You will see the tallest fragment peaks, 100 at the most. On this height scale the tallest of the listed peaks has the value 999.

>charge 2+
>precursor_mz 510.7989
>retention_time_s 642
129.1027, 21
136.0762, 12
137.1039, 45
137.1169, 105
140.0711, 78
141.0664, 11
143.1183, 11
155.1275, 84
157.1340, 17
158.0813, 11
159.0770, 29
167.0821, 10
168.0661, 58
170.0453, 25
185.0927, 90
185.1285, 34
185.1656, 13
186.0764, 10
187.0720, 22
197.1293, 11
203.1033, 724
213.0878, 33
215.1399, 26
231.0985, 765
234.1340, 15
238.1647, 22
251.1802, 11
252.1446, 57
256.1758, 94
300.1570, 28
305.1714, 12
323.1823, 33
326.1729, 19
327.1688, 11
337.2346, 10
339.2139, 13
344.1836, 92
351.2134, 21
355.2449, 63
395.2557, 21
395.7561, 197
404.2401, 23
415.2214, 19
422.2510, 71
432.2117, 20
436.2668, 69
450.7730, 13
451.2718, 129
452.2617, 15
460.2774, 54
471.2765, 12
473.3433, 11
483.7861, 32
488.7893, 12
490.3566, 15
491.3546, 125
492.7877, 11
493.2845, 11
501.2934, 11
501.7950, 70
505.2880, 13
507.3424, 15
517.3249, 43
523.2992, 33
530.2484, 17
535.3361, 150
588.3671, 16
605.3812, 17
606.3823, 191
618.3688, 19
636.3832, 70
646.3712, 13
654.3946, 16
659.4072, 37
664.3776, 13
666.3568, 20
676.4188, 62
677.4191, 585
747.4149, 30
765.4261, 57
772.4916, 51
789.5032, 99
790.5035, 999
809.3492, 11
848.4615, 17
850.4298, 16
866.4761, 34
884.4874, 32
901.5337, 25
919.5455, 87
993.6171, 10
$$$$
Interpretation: TELADK[Label:13C(6)15N(2)]VTK[Label:13C(6)15N(2)]
Reliability: high, 99%
Alternatives: none
Modifications: a heavy SILAC label on K6 and a heavy SILAC label on K9 | Error: -0.1 ppm | Bond coverage: 8 of 8 | From protein: Myosin-9 (MYH9, P35579) | Organism: Homo sapiens
Fragment ions: [(790.5035, "y_7"), (231.0985, "b_2"), (203.1033, "a_2"), (677.4191, "y_6"), (395.7561, "y_7++"), (606.3823, "y_5"), (451.2718, "y_8-H2O++"), (491.3546, "y_4"), (137.1169, "y_1-H2O"), (256.1758, "y_2"), (344.1836, "b_3"), (919.5455, "y_8"), (155.1275, "y_1"), (422.2510, "int ADK[Label:13C(6)15N(2)]V"), (501.7950, "prec-H2O++"), (436.2668, "int LADK[Label:13C(6)15N(2)]"), (355.2449, "y_3"), (765.4261, "b_7"), (252.1446, "int DK[Label:13C(6)15N(2)]"), (460.2774, "y_8++"), (772.4916, "y_7-H2O"), (659.4072, "y_6-H2O"), (185.1285, "int LA"), (866.4761, "b_8"), (323.1823, "int ADK[Label:13C(6)15N(2)]"), (213.0878, "b_2-H2O"), (747.4149, "b_7-H2O"), (159.0770, "int AD-CO"), (300.1570, "int LAD"), (901.5337, "y_8-H2O"), (238.1647, "y_2-H2O"), (187.0720, "int AD"), (351.2134, "int DK[Label:13C(6)15N(2)]V"), (666.3568, "b_6"), (326.1729, "b_3-H2O"), (415.2214, "b_4"), (848.4615, "b_8-H2O"), (530.2484, "b_5"), (157.1340, "int LA-CO"), (588.3671, "y_5-H2O"), (452.2617, "int DK[Label:13C(6)15N(2)]VT"), (339.2139, "y_6++"), (473.3433, "y_4-H2O"), (337.2346, "y_3-H2O")]

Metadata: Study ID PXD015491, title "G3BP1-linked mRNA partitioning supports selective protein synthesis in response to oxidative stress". The sample material stems from Homo sapiens. The sample: strain: PC-3; material: cells; extract: streptavidin pull-down of APEX-biotinylated proteins; silac mix: light empty-vector APEX control and heavy APEX-G3BP1. The sample was digested using trypsin. Instrument used: Orbitrap Fusion Lumos. Fragmentation used: HCD.